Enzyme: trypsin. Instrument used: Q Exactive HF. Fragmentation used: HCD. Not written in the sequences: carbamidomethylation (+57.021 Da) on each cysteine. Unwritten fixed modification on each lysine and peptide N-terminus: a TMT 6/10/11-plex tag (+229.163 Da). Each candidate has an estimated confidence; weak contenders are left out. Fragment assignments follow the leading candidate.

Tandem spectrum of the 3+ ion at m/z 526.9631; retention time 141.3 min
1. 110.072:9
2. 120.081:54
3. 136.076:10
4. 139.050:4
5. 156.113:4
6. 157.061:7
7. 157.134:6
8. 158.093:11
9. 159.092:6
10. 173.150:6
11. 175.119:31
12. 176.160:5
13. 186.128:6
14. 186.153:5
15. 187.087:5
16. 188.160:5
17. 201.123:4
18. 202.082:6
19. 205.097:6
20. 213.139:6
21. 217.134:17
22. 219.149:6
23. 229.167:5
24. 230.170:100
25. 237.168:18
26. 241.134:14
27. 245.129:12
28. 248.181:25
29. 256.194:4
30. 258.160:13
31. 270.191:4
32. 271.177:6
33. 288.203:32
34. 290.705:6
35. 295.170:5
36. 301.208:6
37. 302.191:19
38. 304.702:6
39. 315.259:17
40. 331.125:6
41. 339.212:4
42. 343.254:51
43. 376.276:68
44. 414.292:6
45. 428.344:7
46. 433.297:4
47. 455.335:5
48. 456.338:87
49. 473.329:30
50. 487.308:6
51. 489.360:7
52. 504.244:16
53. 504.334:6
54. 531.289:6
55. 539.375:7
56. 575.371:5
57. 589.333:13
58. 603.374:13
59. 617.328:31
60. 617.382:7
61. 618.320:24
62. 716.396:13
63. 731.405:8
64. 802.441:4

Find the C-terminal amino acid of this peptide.
Arginine, symbol R.

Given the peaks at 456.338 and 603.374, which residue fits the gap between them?
gap=147.036; residue=methionine (M) with oxidation; residue mass=147.035

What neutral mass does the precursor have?
1577.867 Da, found by subtracting 1.00728 from the m/z and multiplying the difference by 3.

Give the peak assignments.
- 175.12: y1
- 288.20: y2
- 531.29: y4
- 618.32: y5
- 731.41: y6
- 802.44: y7
- 343.25: b1
- 456.34: b2
- 603.37: b3
- 158.09: y1-NH3
- 270.19: y2-H2O
- 271.18: y2-NH3
- 539.38: b3-CH4SO
- 315.26: a1
- 428.34: a2
- 331.13: SNE internal
- 230.17: intact tag

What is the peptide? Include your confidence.
IIM(+15.99)SSALSNELR
Certainty: confident, 99%